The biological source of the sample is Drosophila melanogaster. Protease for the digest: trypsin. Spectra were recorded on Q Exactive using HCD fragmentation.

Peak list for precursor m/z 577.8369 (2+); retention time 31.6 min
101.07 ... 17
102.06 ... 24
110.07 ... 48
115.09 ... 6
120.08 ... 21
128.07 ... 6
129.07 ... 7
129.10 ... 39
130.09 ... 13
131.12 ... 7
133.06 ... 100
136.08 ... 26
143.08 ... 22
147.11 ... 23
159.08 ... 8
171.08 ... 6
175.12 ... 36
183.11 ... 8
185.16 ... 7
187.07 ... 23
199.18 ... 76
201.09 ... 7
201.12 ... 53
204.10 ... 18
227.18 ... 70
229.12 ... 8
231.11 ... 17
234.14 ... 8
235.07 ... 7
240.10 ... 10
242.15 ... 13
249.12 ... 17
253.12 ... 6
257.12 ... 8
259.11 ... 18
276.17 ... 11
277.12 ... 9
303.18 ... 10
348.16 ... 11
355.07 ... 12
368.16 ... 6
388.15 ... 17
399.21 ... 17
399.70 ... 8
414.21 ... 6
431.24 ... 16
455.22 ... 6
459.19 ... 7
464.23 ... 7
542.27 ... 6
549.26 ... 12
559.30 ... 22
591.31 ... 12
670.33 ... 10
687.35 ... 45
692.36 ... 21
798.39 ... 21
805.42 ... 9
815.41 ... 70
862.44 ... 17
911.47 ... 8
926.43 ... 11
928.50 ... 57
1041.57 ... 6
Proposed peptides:
1) LLIQQQQQR [99%]
Calculated mass: 1153.6568 Da; Cleavages seen: 8 of 8; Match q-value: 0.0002; Observed mass: 1153.659 Da
Explained peaks: 175.12 (y1), 303.18 (y2), 431.24 (y3), 559.30 (y4), 687.35 (y5), 815.41 (y6), 928.50 (y7), 1041.57 (y8), 227.18 (b2), 414.21 (y3-NH3), 542.27 (y4-NH3), 670.33 (y5-NH3), 798.39 (y6-NH3), 399.70 (y6-NH3++), 911.47 (y7-NH3), 199.18 (a2), 101.07 (immonium Q)